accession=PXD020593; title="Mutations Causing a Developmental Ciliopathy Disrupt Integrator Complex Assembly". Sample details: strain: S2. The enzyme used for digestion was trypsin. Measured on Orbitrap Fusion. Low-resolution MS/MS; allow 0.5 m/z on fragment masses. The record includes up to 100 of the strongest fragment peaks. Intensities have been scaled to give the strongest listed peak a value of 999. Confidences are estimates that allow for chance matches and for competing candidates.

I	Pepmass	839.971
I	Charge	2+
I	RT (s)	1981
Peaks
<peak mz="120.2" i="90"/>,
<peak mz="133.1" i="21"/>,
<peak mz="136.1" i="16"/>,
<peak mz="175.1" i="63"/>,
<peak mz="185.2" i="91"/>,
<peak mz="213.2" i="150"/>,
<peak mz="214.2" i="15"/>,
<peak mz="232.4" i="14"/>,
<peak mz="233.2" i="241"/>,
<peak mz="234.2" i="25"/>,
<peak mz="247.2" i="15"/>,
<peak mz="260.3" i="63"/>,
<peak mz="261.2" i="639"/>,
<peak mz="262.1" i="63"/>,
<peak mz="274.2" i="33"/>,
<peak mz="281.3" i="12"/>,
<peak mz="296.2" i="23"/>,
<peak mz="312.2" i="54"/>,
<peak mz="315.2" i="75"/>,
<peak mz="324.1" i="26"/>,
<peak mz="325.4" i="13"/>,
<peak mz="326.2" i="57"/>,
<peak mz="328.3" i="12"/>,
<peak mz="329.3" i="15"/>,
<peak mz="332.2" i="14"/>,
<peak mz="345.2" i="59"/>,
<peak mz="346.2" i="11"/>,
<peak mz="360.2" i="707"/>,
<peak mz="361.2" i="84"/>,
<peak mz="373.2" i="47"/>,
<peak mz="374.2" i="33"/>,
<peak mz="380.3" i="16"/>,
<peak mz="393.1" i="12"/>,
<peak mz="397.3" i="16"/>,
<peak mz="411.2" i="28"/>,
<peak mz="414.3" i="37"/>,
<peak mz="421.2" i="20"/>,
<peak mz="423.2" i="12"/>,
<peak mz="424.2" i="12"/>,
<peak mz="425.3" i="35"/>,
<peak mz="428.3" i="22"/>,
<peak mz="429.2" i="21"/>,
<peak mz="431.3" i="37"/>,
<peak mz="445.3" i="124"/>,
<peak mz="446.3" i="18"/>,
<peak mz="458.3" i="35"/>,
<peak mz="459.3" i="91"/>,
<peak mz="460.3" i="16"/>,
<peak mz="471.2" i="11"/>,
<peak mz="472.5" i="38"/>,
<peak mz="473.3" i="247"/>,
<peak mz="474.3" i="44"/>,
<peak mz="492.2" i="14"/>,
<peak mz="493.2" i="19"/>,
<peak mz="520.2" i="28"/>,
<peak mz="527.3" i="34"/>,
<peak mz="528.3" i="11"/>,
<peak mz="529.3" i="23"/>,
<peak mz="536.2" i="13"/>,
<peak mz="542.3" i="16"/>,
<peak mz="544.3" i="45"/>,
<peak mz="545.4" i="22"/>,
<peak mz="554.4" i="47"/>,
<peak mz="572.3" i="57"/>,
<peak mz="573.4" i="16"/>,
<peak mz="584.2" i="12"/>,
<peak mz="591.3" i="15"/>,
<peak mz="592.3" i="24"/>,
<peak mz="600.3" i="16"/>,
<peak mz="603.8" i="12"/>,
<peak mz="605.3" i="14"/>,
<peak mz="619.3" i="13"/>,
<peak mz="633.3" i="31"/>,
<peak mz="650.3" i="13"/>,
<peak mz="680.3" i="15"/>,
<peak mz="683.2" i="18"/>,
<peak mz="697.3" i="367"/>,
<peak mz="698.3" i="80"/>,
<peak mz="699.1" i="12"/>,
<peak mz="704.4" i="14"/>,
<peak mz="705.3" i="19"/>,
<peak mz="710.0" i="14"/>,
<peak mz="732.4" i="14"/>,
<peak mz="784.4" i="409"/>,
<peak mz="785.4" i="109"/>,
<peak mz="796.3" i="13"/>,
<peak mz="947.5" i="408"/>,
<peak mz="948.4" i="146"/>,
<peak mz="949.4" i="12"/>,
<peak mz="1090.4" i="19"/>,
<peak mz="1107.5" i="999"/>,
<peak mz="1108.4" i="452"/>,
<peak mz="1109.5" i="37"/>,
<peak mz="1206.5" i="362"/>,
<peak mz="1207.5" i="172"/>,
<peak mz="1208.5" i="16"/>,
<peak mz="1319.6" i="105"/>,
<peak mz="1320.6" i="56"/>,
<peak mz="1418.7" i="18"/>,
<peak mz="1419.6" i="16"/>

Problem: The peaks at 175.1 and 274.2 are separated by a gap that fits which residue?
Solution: The spacing of 99.1 matches valine (V), whose residue mass is 99.1.

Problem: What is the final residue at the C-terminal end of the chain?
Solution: R, that is, arginine.

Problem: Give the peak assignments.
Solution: 175.1 y1 +R; 274.2 y2 +V; 345.2 y3 +A; 458.3 y4 +L; 529.3 y5 +A; 697.3 y7 +PA; 784.4 y8 +S; 947.5 y9 +Y; 1107.5 y10 +C[Carbamidomethyl]; 1206.5 y11 +V; 1319.6 y12 +L; 261.2 b2 +FL; 360.2 b3 +V; 473.3 b4 +L; 572.3 b5 +V; 554.4 b5-18; 233.2 a2; 445.3 a4; 544.3 a5; 361.2 b3 isotope; 573.4 b5 isotope; 698.3 y7 isotope; 785.4 y8 isotope; 948.4 y9 isotope; 1108.4 y10 isotope; 1207.5 y11 isotope; 1320.6 y12 isotope

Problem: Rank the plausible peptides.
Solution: FLVLVC[Carbamidomethyl]YSPAALAVR (0.99)

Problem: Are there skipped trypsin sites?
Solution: No missed sites.